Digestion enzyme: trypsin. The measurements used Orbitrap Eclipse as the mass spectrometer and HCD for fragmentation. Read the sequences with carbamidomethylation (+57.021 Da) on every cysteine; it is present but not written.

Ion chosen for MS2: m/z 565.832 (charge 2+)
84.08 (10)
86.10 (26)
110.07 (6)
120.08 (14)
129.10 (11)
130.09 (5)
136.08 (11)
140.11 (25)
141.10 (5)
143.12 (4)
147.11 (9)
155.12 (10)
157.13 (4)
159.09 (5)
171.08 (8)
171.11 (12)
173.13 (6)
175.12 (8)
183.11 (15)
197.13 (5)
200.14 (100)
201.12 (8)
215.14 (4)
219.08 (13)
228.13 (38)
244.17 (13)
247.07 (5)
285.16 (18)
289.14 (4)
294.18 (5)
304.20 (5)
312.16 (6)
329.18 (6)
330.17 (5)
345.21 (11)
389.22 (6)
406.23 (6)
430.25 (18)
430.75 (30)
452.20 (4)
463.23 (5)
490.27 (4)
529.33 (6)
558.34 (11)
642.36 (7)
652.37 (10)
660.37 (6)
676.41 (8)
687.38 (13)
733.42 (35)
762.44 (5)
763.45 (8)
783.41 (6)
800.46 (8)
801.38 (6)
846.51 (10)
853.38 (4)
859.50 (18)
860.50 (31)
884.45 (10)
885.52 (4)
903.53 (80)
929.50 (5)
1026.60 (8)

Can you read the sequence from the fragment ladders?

A precursor at m/z 565.832 with charge 2+ means a neutral mass of 1129.649 Da.

y series, C-terminal residue first, counted from water plus a proton (19.018):
y1 147.11: +128.09 = K
y2 244.17: +97.06 = P
y3 345.21: +101.04 = T
y 529.33: +184.12 = possibly A + L/I
y 676.41: +147.08 = F
y 733.42: +57.01 = G
y 846.51: +113.09 = L/I
y 903.53: +57.02 = G
Intact peptide (MH+) less the final y ion: 227.13 = possibly A + R, or L/I + N, or Q + V

b series, read from the N-terminus, starting from a proton (1.007):
b2 228.13: +227.12 = possibly A + R, or L/I + N, or Q + V
b3 285.16: +57.03 = G

Combined: <gap 227.12>GLGF<gap 184.12>TPK. These steps give only the mass of each gap. Any L could be I.

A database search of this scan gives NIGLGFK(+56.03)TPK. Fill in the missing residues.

- NI: calculated 227.127, observed 227.12
- K(+56.03): calculated 184.121, observed 184.12
The peptide's calculated mass is 1129.650 Da.

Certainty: 0.90
Ion assignments: 147.11: y1; 244.17: y2; 345.21: y3; 529.33: y4; 676.41: y5; 733.42: y6; 846.51: y7; 903.53: y8; 228.13: b2; 285.16: b3; 129.10: y1-H2O; 130.09: y1-NH3; 885.52: y8-H2O; 200.14: a2; 143.12: int(IG-CO); 171.11: int(IG); 389.22: int(GFK(+56.03)); 490.27: int(GFK(+56.03)T); 84.08: imm K-NH3; 86.10: imm L/I; 120.08: imm F